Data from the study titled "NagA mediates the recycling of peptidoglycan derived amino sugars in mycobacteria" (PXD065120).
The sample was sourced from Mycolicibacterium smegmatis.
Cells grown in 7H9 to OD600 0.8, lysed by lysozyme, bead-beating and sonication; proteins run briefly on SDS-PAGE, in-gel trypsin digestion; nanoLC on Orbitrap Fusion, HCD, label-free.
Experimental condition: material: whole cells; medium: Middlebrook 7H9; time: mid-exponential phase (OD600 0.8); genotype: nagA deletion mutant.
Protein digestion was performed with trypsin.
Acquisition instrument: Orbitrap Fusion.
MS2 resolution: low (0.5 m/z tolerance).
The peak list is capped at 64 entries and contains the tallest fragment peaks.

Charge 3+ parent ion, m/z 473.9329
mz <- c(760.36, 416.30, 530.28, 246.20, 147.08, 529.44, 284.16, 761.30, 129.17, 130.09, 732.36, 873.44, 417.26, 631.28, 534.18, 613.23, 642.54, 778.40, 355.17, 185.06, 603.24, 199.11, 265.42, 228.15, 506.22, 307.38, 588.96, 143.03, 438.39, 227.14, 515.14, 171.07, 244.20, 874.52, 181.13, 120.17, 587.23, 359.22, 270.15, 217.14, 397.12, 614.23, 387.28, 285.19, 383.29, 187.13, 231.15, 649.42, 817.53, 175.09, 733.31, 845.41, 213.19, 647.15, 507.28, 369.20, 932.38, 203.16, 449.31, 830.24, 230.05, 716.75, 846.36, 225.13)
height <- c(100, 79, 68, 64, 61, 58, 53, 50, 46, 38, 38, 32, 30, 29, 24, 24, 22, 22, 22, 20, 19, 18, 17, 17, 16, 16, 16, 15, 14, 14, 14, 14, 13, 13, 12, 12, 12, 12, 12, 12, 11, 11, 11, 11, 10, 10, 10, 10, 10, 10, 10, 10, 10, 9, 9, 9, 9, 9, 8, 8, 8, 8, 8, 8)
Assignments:
  147.08 y1 +K
  246.20 y2 +V
  359.22 y3 +L
  416.30 y4 +G
  529.44 y5 +L
  265.42 y5^2
  642.54 y6 +I
  515.14 y9^2 +RTE
  649.42 b5
  778.40 b6 +E
  129.17 y1-H2O
  227.14 b2-H2O
  530.28 b4-H2O
  631.28 b5-H2O
  760.36 b6-H2O
  873.44 b7-H2O
  217.14 a2
  120.17 imm F
  417.26 y4 13C
  761.30 b6-H2O 13C
  874.52 b7-H2O 13C
Ranking:
1. EDFRTEILGLVK [99%]
Mods: none; Calculated mass: 1418.7769 Da; Precursor error: -0.0 ppm; Cleavages seen: 8 of 11; Protein's organism: Mycolicibacterium smegmatis; Measured neutral mass: 1418.777 Da; Order not fixed by the main ion series: E1-F3, R4-T5